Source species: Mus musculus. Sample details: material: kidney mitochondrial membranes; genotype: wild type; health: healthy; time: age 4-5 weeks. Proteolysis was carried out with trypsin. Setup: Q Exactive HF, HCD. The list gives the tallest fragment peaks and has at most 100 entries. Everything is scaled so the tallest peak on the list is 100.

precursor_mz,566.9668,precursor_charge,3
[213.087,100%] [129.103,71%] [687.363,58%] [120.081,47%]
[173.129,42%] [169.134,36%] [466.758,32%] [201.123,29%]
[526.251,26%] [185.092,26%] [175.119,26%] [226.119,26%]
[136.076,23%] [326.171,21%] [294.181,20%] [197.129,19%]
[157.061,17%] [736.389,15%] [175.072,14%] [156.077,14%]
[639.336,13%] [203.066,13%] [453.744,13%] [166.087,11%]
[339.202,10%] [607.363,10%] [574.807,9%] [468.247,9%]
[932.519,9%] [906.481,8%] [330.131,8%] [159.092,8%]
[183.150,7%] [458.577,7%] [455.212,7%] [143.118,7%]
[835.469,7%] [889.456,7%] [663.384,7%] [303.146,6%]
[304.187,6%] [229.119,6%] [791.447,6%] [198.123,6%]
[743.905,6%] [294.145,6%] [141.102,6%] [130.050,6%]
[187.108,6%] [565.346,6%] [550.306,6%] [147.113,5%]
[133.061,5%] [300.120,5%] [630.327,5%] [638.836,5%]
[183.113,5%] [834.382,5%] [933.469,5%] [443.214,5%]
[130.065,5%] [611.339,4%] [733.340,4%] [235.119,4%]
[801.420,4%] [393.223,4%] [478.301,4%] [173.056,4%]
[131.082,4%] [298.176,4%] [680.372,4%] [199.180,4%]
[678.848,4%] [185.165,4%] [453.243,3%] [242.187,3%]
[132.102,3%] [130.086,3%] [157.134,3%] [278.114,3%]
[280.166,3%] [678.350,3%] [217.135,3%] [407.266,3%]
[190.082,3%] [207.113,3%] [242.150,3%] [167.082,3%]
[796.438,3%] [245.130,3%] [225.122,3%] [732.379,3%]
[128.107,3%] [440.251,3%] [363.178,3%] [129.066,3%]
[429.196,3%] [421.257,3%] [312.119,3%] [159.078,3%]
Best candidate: PDIPQLEPSDYLRR
Certainty: 99%
Calculated mass: 1697.8737 Da | Mass error: +2.9 ppm | Cleavages seen: 8 of 13 | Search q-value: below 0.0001 | Neutral mass: 1697.879 Da | Cleavage: one end was not made by the enzyme | Residues the ladder does not order: L6-E7, P8-D10, Y11-R13
Fragment assignments:
- Y immonium, 136.076
- y(1), 175.119
- a(2), 185.092
- b(2), 213.087
- a(3), 298.176
- internal-PSD, 300.120
- y(4)++, 304.187
- b(3), 326.171
- internal-IPQ, 339.202
- y(7)++, 453.744
- y(11)+++, 458.577
- internal-PQLE, 468.247
- y(9)++, 574.807
- y(4), 607.363
- y(10)-NH3++, 630.327
- y(10)++, 638.836
- y(11)-NH3++, 678.848
- y(11)++, 687.363
- y(12)++, 743.905
- y(13)++, 801.420
- y(7)-NH3, 889.456
- y(7), 906.481